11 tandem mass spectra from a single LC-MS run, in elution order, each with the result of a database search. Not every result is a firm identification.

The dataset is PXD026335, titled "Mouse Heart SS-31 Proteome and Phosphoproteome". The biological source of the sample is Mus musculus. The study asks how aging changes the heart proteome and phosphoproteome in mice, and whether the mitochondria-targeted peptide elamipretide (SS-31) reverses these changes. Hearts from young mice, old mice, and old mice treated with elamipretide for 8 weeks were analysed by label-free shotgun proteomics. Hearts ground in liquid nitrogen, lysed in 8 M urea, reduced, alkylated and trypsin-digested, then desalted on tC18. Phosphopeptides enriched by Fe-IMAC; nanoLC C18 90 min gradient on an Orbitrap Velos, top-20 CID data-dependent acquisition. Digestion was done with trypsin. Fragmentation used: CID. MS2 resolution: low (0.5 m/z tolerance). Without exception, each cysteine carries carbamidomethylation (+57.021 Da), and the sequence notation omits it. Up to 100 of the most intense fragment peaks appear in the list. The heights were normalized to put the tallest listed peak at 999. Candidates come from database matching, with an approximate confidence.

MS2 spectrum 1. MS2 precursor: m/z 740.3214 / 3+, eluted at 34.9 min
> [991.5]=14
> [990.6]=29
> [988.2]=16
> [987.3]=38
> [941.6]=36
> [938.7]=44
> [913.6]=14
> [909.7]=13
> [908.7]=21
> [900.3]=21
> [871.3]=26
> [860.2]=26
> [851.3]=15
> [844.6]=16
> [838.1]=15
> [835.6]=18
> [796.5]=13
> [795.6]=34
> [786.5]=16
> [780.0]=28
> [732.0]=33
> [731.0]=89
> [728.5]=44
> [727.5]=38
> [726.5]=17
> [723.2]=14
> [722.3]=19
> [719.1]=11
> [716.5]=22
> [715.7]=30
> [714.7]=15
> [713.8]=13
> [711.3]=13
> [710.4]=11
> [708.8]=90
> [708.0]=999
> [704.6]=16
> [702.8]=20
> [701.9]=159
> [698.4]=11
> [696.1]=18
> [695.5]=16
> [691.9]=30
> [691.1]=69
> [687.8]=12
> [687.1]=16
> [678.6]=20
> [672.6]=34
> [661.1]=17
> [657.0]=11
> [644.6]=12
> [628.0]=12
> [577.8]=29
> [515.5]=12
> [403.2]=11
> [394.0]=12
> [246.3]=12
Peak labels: 672.6 = y11 2+ | 708.0 = prec-H3PO4 3+ | 727.5 = y12-H2O 2+ | 731.0 = y13-H3PO4 2+ | 780.0 = y13 2+ | 795.6 = y14-H3PO4 2+ | 860.2 = y15-H3PO4 2+ | 938.7 = b16-H3PO4 2+ | 941.6 = y16-H3PO4 2+ | 987.3 = b16 2+ | 990.6 = y16 2+
Potential peptides:
  (pyro)-QKYEESQSELESS(ph)QKEAR (toss-up, 55%)
  (pyro)-QKYEESQSELES(ph)SQKEAR (long shot, 35%)
The site of the modification is ambiguous.

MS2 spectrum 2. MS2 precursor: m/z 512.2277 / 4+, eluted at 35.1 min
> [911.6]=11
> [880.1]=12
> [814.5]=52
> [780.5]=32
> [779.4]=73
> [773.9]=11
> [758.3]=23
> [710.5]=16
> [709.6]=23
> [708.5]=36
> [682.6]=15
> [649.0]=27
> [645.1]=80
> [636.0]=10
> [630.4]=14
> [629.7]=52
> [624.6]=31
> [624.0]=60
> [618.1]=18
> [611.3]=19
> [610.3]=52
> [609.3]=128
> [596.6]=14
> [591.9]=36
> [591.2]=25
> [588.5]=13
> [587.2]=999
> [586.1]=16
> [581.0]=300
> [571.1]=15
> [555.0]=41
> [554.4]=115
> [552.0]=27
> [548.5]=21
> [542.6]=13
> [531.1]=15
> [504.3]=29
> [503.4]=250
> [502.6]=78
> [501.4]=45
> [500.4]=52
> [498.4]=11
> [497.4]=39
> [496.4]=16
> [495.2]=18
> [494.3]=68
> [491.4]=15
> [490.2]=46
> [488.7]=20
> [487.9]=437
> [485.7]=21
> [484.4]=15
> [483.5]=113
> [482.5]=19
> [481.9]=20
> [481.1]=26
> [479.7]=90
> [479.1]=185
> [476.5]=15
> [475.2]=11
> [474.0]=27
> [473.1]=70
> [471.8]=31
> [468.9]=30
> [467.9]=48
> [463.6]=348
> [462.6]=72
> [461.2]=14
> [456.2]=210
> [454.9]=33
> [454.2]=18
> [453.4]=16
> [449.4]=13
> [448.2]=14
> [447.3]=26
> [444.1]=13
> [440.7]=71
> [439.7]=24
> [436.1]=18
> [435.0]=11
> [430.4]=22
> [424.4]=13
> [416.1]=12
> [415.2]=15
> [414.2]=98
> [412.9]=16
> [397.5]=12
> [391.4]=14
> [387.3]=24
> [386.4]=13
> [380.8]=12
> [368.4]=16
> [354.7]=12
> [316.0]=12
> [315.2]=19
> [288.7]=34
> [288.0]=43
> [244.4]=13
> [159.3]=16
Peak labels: 288.0 = b3 | 463.6 = b9-H2O 2+ | 487.9 = prec-H3PO4 4+ | 500.4 = b5 | 552.0 = y8 2+ | 587.2 = y14 3+ | 758.3 = b7
Potential peptides:
  TGEPDEEEGTFRSS(ph)IRR (long shot, 35%)
  TGEPDEEEGTFRS(ph)SIRR (long shot, 35%)
  TGEPDEEEGT(ph)FRSSIRR (long shot, 25%)
The site of the modification is ambiguous.

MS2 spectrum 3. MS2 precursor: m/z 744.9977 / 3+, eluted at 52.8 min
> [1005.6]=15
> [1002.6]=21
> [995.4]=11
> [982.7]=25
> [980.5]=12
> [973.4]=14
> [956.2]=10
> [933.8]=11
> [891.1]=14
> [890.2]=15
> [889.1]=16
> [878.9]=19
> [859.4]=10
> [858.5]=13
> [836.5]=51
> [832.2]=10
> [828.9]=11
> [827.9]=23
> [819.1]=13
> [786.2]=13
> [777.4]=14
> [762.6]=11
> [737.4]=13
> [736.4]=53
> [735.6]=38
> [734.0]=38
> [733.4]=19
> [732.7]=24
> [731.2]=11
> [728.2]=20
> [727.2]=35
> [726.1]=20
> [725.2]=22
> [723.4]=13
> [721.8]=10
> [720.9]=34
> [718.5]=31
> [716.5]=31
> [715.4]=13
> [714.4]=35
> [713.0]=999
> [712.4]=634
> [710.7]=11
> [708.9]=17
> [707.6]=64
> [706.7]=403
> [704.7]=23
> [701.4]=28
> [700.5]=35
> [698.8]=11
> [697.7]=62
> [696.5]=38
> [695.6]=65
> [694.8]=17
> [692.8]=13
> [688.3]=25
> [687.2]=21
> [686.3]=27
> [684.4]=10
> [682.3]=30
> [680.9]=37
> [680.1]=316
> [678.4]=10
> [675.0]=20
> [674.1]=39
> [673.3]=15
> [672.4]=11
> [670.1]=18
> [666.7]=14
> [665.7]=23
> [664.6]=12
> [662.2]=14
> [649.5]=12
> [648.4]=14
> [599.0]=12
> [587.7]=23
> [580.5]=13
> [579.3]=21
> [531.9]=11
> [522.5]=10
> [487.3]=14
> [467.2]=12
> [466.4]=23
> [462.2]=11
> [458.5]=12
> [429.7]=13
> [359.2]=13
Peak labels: 579.3 = y5 | 688.3 = b11 2+ | 712.4 = prec-H3PO4 3+ | 716.5 = y6 | 736.4 = b6-NH3 | 737.4 = b6-NH3 13C | 827.9 = b14 2+
Potential peptides:
  RIS(ph)QTSQVS(ph)IDAAHGYSPR (toss-up, 45%)
  RIS(ph)QTS(ph)QVSIDAAHGYSPR (long shot, 20%)
  RIS(ph)QT(ph)SQVSIDAAHGYSPR (long shot, 10%)
  RISQT(ph)SQVS(ph)IDAAHGYSPR (long shot, 5%)
The site of the modification is ambiguous.

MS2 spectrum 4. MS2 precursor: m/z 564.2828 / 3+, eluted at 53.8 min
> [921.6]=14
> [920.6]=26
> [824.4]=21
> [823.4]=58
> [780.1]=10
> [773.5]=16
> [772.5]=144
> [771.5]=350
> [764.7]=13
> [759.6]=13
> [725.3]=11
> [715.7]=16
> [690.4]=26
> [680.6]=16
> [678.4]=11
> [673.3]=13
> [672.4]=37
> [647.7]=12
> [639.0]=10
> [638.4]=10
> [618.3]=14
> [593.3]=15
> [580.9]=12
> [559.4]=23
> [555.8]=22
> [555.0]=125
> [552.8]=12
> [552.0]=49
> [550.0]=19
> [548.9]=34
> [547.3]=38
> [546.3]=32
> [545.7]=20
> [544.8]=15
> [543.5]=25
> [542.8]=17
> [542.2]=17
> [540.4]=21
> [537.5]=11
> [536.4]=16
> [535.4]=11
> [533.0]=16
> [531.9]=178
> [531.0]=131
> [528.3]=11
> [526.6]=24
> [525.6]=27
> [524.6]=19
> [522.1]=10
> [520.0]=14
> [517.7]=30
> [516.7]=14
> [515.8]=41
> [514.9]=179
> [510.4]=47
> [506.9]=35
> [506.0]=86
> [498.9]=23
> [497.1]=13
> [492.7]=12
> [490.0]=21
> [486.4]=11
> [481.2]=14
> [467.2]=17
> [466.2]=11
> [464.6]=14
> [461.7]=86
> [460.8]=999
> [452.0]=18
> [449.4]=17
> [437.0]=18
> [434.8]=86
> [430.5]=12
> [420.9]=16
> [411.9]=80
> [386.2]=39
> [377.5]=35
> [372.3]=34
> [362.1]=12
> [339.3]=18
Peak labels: 386.2 = b7 2+ | 411.9 = y8-H3PO4 2+ | 434.8 = b8 2+ | 460.8 = y8 2+ | 510.4 = y9 2+ | 517.7 = b10-H3PO4 2+ | 531.9 = prec-H3PO4 3+ | 540.4 = y11-H3PO4 2+ | 559.4 = y5 | 672.4 = b6 | 673.3 = b6 13C | 771.5 = b7 | 772.5 = b7 13C | 823.4 = y7 | 824.4 = y7 13C | 920.6 = y8
Potential peptides:
  YPRPASVPPS(ph)PSLSR (likely, 75%)
  YPRPASVPPSPSLS(ph)R (long shot, 10%)
  YPRPASVPPSPS(ph)LSR (long shot, 10%)
The site of the modification is ambiguous.

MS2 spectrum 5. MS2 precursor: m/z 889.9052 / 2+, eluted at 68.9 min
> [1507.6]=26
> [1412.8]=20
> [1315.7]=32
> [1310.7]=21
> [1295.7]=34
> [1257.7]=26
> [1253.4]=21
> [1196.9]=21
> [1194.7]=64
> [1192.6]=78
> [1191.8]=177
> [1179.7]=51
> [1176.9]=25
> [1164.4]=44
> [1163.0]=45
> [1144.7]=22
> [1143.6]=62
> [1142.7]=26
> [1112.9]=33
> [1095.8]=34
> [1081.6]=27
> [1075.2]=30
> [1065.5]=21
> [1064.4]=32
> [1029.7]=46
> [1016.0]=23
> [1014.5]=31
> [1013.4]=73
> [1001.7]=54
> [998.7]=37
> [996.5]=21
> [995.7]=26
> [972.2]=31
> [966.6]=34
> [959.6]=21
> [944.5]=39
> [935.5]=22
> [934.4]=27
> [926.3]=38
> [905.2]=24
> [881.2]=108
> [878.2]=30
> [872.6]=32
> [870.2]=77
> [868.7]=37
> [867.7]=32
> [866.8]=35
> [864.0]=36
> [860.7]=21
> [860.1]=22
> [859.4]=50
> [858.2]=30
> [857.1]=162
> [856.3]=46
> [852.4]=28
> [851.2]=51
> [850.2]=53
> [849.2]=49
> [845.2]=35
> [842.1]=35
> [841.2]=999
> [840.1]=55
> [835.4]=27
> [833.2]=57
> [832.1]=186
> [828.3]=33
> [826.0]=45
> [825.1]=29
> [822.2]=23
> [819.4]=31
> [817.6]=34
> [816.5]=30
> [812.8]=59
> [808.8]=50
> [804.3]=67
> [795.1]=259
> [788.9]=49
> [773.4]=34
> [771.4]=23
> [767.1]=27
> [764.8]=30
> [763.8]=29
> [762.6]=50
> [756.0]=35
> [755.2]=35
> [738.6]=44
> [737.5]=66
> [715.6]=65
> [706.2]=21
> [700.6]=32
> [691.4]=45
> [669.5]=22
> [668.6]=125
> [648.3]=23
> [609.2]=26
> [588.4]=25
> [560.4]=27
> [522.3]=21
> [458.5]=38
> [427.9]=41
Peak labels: 458.5 = y4 | 668.6 = y6 | 669.5 = y6 13C | 737.5 = y7-H3PO4 | 816.5 = b7 | 841.2 = prec-H3PO4 2+ | 881.2 = prec-H2O 2+ | 944.5 = b8 | 1013.4 = b9-H3PO4 | 1014.5 = b9-H3PO4 13C | 1081.6 = y10-H3PO4 | 1179.7 = y10 | 1191.8 = b10-NH3 | 1310.7 = b12-H3PO4
Potential peptides:
  YSFSDDTKS(ph)PLSVPR (near certain, 98%)

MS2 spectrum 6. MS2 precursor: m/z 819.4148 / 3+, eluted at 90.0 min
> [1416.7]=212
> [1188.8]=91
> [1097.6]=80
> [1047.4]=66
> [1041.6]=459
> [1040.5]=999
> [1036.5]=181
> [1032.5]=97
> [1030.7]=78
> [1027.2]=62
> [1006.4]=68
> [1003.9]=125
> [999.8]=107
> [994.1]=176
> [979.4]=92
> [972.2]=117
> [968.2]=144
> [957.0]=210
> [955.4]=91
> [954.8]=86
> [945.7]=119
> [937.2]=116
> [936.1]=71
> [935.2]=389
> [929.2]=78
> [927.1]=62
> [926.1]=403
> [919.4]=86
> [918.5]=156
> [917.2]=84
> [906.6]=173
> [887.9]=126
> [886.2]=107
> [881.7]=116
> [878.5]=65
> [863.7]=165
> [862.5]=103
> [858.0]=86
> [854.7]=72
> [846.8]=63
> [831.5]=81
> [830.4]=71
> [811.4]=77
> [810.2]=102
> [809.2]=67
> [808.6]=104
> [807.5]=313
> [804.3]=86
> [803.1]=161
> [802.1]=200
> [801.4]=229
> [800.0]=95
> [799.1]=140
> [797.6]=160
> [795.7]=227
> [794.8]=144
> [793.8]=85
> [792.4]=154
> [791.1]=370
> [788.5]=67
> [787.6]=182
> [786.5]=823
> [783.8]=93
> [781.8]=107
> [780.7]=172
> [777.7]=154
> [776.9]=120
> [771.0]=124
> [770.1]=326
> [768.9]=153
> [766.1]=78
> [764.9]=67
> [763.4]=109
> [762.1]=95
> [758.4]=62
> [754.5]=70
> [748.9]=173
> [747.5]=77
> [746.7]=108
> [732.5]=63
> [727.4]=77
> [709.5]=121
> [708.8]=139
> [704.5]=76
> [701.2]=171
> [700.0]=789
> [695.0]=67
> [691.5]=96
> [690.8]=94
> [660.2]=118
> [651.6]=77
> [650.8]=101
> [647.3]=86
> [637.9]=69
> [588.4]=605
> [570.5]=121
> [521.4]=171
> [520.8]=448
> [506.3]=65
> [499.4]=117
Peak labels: 499.4 = b5 | 520.8 = y9 2+ | 588.4 = y5 | 700.0 = b14-H2O 2+ | 708.8 = b14 2+ or b15-H3PO4 2+ | 763.4 = b7 | 764.9 = b16-H3PO4 2+ | 786.5 = prec-H3PO4 3+ | 799.1 = y15 2+ | 830.4 = y7 | 878.5 = b17 2+ | 886.2 = b18-H3PO4 2+ | 926.1 = b18-H2O 2+ | 935.2 = b18 2+ | 979.4 = y18 2+ | 1040.5 = y9 | 1041.6 = y9 13C | 1047.4 = b11-H3PO4 | 1416.7 = b14
Potential peptides:
  KTPATPS(ph)PEGVTAVPLEIPPCSK (toss-up, 55%)
  KTPATPSPEGVT(ph)AVPLEIPPCSK (long shot, 25%)
  KTPAT(ph)PSPEGVTAVPLEIPPCSK (long shot, 5%)
The site of the modification is ambiguous.

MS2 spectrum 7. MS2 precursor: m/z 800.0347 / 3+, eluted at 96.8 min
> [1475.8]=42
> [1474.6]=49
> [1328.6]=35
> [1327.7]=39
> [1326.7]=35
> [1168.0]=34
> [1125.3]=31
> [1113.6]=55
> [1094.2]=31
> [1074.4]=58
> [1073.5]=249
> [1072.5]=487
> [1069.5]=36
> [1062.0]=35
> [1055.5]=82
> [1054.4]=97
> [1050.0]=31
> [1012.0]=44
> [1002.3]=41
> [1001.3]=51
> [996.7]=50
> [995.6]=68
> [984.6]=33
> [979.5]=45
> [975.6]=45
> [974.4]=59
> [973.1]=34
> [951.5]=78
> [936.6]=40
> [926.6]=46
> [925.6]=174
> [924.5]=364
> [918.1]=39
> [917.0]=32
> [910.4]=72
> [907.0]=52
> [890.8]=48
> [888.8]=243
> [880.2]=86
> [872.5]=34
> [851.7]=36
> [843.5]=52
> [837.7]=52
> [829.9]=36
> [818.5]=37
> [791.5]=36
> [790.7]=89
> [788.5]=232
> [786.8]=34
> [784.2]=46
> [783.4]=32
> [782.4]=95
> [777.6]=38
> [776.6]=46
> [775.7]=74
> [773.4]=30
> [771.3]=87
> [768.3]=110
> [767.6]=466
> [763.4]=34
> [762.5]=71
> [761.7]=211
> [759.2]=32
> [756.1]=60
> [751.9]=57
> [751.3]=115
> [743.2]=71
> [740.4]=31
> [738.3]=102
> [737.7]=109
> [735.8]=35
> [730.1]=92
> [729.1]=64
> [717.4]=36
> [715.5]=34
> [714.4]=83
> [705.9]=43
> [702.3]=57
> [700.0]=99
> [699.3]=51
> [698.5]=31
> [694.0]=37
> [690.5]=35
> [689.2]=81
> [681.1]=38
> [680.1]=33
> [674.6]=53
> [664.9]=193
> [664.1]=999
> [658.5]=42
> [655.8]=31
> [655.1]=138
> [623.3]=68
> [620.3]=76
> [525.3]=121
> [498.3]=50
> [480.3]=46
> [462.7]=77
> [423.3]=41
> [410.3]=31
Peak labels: 423.3 = y3 | 480.3 = y4 | 525.3 = b5-H3PO4 | 623.3 = b5 | 655.1 = y12-H2O 2+ | 664.1 = y12 2+ | 689.2 = b14-H3PO4 2+ | 714.4 = y6 | 715.5 = y6 13C | 767.6 = prec-H3PO4 3+ | 782.4 = y15-H2O 2+ | 837.7 = b17-H3PO4 2+ | 888.8 = y17 2+ | 924.5 = y8 | 925.6 = y8 13C | 974.4 = b10-H3PO4 | 975.6 = b10-H3PO4 13C | 995.6 = y9 | 996.7 = y9 13C | 1001.3 = b9 | 1002.3 = b9 13C | 1054.4 = b10-H2O | 1072.5 = b10 | 1073.5 = b10 13C | 1326.7 = y12 | 1474.6 = b14 | 1475.8 = b14 13C
Potential peptides:
  (ac)-AGRES(ph)PPPSAPSM(ox)APISFGFTR (near certain, 99%)

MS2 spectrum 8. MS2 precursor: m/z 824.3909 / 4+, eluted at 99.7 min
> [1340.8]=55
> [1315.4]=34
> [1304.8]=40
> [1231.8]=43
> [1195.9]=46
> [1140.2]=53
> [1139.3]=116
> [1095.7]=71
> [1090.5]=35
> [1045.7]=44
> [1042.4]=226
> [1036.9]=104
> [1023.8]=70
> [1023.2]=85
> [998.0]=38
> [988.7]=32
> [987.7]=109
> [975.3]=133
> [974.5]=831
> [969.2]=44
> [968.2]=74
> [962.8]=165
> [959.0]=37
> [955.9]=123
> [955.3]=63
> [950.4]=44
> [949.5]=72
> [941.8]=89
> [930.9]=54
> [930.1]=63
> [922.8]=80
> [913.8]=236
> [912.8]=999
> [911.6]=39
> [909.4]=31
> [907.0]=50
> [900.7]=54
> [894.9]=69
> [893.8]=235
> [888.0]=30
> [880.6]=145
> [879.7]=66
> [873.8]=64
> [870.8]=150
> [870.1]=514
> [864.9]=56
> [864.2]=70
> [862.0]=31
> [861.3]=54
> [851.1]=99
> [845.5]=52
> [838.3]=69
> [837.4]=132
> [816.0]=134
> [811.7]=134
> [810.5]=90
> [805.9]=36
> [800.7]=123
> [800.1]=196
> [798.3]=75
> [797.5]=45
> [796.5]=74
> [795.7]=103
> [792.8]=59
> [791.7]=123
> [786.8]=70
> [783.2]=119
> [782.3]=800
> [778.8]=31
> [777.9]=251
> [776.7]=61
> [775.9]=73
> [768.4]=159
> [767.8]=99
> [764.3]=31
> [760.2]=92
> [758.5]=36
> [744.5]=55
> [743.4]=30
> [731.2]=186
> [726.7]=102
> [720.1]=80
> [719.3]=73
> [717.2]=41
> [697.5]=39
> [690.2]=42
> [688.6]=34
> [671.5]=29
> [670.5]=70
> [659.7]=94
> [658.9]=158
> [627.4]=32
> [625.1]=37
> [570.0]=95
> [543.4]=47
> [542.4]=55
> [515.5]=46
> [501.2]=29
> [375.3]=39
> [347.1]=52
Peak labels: 375.3 = b4 | 570.0 = y9 2+ | 658.9 = y17 3+ | 726.7 = y13-H3PO4 2+ | 800.1 = prec-H3PO4 4+ | 851.1 = y22 3+ | 870.1 = y23 3+ | 912.8 = y25 3+ | 930.1 = b19 2+ | 974.5 = y27 3+ or y8-NH3 | 987.7 = y17 2+ | 1023.2 = y28 3+ | 1042.4 = y29 3+ | 1095.7 = y19 2+ | 1139.3 = y20 2+ | 1315.4 = b26-H3PO4 2+
Potential peptides:
  GIGFGQGAGCLSTDTGEHLGLQFQQS(ph)PKPAR (very likely, 90%)

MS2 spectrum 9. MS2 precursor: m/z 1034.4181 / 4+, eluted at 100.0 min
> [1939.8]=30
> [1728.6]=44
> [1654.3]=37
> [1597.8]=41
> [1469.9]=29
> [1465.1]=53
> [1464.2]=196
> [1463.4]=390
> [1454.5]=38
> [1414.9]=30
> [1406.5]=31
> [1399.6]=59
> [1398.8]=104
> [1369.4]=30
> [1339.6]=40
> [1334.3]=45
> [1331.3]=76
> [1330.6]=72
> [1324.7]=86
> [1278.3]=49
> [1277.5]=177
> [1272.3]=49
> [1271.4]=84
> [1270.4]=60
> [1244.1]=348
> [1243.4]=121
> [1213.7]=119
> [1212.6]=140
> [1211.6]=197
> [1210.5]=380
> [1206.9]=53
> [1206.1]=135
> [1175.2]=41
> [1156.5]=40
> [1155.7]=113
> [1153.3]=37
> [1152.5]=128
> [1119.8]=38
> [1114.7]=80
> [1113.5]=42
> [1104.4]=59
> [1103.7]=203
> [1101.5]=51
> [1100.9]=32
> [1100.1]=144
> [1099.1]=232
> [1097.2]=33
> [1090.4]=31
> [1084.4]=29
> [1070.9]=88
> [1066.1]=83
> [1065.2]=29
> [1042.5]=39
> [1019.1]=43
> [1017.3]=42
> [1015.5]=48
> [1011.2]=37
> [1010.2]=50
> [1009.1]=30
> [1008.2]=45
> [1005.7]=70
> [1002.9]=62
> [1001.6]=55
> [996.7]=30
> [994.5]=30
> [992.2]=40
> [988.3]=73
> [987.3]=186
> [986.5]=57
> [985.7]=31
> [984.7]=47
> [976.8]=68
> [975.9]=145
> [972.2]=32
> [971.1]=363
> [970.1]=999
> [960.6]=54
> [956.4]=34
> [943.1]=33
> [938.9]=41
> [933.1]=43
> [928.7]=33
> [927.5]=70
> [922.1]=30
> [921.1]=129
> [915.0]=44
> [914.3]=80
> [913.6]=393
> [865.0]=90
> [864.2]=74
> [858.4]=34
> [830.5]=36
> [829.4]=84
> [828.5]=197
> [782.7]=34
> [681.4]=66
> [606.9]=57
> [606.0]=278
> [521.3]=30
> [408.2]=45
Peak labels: 408.2 = y3 | 521.3 = y4 | 606.0 = y10 2+ | 681.4 = y5 | 828.5 = y6 | 829.4 = y6 13C | 913.6 = b14 2+ | 927.5 = y7 | 928.7 = y7 13C | 970.1 = b15 2+ | 975.9 = b23 3+ | 1042.5 = y8 | 1099.1 = y18 2+ | 1113.5 = y9 | 1152.5 = b28 3+ | 1155.7 = y19 2+ | 1210.5 = y10 | 1211.6 = y10 13C | 1243.4 = b30 3+ | 1339.6 = y11 | 1398.8 = b22 2+ | 1463.4 = b23 2+ | 1597.8 = y13 | 1654.3 = b27 2+
Potential peptides:
  YTHGRASEEY(ph)ECYVIPEEEDEEEPADVFCITCK (toss-up, 45%)
  YTHGRASEEYECY(ph)VIPEEEDEEEPADVFCITCK (long shot, 30%)
  Y(ph)THGRASEEYECYVIPEEEDEEEPADVFCITCK (long shot, 15%)
The site of the modification is ambiguous.

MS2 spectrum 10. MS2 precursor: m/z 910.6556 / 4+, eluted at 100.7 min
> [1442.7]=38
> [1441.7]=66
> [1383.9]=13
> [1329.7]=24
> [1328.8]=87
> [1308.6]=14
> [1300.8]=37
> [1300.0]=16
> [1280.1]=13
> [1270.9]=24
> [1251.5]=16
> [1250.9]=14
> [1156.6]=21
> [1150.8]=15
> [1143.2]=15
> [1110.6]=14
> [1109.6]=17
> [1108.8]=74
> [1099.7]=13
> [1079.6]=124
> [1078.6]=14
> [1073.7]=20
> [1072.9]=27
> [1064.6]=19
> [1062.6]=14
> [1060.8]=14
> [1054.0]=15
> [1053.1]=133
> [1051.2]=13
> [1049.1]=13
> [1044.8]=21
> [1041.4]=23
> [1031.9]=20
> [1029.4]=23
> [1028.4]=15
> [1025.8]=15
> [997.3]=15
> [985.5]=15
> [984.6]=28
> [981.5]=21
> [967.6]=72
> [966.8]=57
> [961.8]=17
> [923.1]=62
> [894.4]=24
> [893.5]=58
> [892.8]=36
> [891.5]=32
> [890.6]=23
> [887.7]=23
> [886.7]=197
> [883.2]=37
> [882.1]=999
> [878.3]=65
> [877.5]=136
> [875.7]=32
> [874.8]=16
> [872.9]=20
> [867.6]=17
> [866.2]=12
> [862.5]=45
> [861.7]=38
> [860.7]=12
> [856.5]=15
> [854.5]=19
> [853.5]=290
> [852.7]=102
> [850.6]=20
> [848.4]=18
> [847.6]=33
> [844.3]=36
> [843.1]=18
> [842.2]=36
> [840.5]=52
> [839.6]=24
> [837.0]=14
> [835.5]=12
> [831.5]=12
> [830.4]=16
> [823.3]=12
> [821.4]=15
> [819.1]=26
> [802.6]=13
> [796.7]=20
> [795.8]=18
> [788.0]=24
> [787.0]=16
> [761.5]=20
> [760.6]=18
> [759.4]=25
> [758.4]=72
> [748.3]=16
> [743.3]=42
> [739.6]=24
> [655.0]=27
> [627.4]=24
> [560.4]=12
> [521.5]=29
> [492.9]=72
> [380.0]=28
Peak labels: 758.4 = y7 | 759.4 = y7 13C | 853.5 = b23-H3PO4 3+ | 882.1 = y24 3+ | 893.5 = b15 2+ | 984.6 = y9 | 985.5 = y9 13C | 1041.4 = y10 | 1079.6 = b9-NH3 | 1108.8 = b19 2+ | 1328.8 = b23 2+
Potential peptides:
  (ac)-M(ox)EDVTLHIVERPYSGFPDAS(ph)SEGPEPTQGEAR (likely, 65%)
  (ac)-M(ox)EDVTLHIVERPYSGFPDASS(ph)EGPEPTQGEAR (long shot, 35%)
The site of the modification is ambiguous.

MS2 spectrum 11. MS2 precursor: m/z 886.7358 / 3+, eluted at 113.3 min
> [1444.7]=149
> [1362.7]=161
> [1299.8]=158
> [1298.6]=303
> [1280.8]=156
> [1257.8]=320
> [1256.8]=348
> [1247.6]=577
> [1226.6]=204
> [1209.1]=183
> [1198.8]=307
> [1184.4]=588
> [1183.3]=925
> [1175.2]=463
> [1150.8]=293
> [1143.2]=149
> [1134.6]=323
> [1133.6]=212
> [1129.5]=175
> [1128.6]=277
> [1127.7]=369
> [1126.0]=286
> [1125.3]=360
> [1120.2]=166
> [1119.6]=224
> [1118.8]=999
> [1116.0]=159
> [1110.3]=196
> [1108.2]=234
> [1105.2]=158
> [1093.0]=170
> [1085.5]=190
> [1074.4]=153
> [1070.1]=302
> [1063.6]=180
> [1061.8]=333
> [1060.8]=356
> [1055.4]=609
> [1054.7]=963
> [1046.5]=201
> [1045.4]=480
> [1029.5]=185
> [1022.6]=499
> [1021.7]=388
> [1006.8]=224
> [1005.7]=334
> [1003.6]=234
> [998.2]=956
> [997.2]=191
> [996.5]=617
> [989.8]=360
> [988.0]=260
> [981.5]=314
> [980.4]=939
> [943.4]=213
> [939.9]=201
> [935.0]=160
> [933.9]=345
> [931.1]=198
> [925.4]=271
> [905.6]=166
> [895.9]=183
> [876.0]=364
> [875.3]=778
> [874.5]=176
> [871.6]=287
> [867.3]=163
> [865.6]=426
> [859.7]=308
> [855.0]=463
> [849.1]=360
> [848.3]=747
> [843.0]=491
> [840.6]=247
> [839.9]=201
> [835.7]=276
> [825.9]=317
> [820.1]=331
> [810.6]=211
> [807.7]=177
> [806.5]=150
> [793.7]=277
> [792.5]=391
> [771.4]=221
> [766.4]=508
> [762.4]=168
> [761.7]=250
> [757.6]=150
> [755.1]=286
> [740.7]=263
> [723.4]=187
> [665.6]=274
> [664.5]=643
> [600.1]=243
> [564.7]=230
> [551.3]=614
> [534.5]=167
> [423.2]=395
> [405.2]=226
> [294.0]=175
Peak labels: 423.2 = y3 | 551.3 = y4 | 664.5 = y5 | 665.6 = y5 13C | 755.1 = b13 2+ | 757.6 = y12-H2O 2+ | 766.4 = y12 2+ | 792.5 = y6 | 810.6 = b14-H2O 2+ | 839.9 = y13 2+ | 874.5 = b15-H2O 2+ | 933.9 = b16 2+ | 980.4 = b9 | 981.5 = b9 13C | 998.2 = b17 2+ | 1003.6 = y8-H2O | 1005.7 = b18-H3PO4 2+ | 1021.7 = y8 | 1029.5 = b10-H3PO4 | 1054.7 = b18 2+ | 1118.8 = b19 2+ | 1127.7 = b10 | 1128.6 = b10 13C | 1133.6 = y9-NH3 | 1150.8 = y9 | 1183.3 = b20 2+ | 1256.8 = b21 2+ | 1444.7 = y11
Potential peptides:
  RIEGGS(ph)SNVFSM(ox)FEQTQIQEFK (toss-up, 50%)
  RIEGGSS(ph)NVFSM(ox)FEQTQIQEFK (toss-up, 50%)
The site of the modification is ambiguous.